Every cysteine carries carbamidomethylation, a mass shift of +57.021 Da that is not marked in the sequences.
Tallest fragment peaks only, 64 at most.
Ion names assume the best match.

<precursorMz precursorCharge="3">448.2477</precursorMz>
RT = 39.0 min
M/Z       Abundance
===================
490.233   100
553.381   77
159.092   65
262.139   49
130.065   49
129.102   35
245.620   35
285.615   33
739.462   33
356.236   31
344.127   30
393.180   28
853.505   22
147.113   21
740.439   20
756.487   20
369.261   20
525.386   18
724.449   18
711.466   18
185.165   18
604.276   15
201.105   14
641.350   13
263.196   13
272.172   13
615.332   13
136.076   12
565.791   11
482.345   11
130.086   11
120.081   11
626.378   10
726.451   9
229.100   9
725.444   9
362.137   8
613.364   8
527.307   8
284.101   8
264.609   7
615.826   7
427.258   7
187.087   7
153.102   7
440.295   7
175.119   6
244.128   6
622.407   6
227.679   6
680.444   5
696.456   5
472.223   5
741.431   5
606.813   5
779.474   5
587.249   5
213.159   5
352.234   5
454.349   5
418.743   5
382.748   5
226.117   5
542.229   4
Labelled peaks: 147.113 y1, 262.139 y2, 393.180 y3, 490.233 y4, 245.620 y4^2+, 604.276 y5, 565.791 y9^2+, 615.332 y10^2+, 213.159 b2, 369.261 b3, 482.345 b4, 553.381 b5, 739.462 b6, 853.505 b7, 427.258 b7^2+, 129.102 y1-H2O, 130.086 y1-NH3, 244.128 y2-H2O, 472.223 y4-H2O, 587.249 y5-NH3, 606.813 y10-NH3^2+, 352.234 b3-NH3, 418.743 b7-NH3^2+, 185.165 a2, 454.349 a4, 525.386 a5, 711.466 a6, 201.105 int PM-CO, 229.100 int PM, 344.127 int PMD, 440.295 int VRIA, 527.307 int RIAW, 159.092 imm(W)
Assignment: LVRIAWNPMDK
Probability: 99%
Modifications: none; Elemental formula: C61H99N17O15S; Precursor error: -1.1 ppm; Share of listed intensity explained: 66%; Observed mass: 1341.721 Da; Order not shown by the fragments: none

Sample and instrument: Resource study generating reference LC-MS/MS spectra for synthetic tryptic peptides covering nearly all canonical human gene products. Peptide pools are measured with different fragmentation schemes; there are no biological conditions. The sample: run type: standard. The fragmentation method was HCD. No biological sample was used; the peptides were synthesised.